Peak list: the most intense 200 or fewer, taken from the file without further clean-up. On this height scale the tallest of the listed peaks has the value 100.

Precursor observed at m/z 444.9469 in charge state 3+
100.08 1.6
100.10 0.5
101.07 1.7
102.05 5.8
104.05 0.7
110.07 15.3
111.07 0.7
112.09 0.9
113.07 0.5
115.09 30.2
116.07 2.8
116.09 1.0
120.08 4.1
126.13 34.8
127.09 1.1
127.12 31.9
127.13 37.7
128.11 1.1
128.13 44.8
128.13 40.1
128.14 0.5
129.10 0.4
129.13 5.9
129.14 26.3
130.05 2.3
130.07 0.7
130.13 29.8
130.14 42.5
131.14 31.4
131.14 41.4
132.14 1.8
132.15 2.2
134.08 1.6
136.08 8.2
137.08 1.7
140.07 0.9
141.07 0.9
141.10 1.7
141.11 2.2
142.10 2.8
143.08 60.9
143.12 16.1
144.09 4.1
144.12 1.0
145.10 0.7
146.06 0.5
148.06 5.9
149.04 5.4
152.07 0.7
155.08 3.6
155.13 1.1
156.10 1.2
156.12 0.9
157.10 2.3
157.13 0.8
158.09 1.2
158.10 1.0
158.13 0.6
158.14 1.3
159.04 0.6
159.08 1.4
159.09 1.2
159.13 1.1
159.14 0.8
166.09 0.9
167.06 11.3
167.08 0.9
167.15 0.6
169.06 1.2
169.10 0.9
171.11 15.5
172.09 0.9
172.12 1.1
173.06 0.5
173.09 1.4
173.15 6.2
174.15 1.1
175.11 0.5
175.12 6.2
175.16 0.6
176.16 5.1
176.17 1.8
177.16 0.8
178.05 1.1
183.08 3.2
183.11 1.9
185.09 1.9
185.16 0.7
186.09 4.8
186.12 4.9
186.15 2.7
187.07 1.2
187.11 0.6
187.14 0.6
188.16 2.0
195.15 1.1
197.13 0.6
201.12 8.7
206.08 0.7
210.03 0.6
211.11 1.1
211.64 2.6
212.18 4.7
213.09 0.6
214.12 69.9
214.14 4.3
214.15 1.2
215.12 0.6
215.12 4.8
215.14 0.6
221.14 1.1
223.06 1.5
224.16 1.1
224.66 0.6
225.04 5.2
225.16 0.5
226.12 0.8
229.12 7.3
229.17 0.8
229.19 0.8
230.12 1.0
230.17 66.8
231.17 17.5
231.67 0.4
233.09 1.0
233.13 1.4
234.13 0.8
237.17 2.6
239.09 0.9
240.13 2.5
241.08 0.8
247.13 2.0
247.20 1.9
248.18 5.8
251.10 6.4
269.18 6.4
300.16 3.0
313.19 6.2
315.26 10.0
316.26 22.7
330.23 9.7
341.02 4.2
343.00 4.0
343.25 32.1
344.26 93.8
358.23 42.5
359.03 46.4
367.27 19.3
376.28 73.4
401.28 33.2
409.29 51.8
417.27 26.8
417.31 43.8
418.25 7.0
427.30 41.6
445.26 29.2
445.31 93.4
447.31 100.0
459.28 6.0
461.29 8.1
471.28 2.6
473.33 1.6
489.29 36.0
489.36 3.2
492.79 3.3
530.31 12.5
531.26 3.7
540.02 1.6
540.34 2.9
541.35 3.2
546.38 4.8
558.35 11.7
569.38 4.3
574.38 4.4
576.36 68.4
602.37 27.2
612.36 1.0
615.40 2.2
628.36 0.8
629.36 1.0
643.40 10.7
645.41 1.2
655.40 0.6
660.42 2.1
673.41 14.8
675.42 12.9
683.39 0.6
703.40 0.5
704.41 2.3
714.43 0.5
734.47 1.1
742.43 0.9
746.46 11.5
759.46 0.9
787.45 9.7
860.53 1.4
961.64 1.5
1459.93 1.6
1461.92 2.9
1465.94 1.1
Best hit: [TMT6plex]-TSAIANVAK[TMT6plex]
Reliability: secure
Modifications: a TMT 6/10/11-plex tag on the N-terminus and a TMT 6/10/11-plex tag on K9 | Elemental formula: C53[13C]8H107N13[15N]2O17 | Precursor mass error: +0.8 ppm | Matched intensity: 38% | Bonds covered: 7 of 8 | Protein: Death-associated protein-like 1 (DAPL1, A0PJW8) | Residues: 48-56 | Organism: Homo sapiens | Precursor neutral mass: 1331.819 Da
Ions assigned: y2+ (447.31), y1+ (376.28), cleaved tag (230.17), reporter ion (128.13), reporter ion (130.14), reporter ion (131.14), reporter ion (128.13), reporter ion (127.13), b3+ (489.29), reporter ion (126.13), reporter ion (127.12), reporter ion (131.14), reporter ion (130.13), b4+ (602.37), reporter ion (129.14), cleaved tag M+1 (231.17), b5+ (673.41), y4-NH3+ (643.40), b6+ (787.45), a3+ (461.29), b2+ (418.25), reporter ion (129.13), y3+ (546.38), a4+ (574.38), b3-H2O+ (471.28), reporter ion M+1 (132.15), y4+ (660.42), reporter ion M+1 (132.14), a5+ (645.41), y2++ (224.16), a6+ (759.46), b5-H2O+ (655.40), y2++ M+1 (224.66), y5-NH3+ (714.43), reporter ion (128.14)

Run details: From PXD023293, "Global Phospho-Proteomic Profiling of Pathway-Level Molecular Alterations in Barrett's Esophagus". Derived from Homo sapiens. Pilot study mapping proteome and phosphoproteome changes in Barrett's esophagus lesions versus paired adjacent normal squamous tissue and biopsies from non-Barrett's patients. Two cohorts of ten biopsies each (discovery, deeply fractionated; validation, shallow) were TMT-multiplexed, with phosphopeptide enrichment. Sample conditions: material: esophageal biopsy; multiplexed: Barrett's esophagus, paired adjacent normal and non-Barrett's control biopsies. Protein digestion was performed with trypsin. Measured on Q Exactive HF-X. Where isotope peaks gave a fragment's charge, it was converted to its singly charged m/z.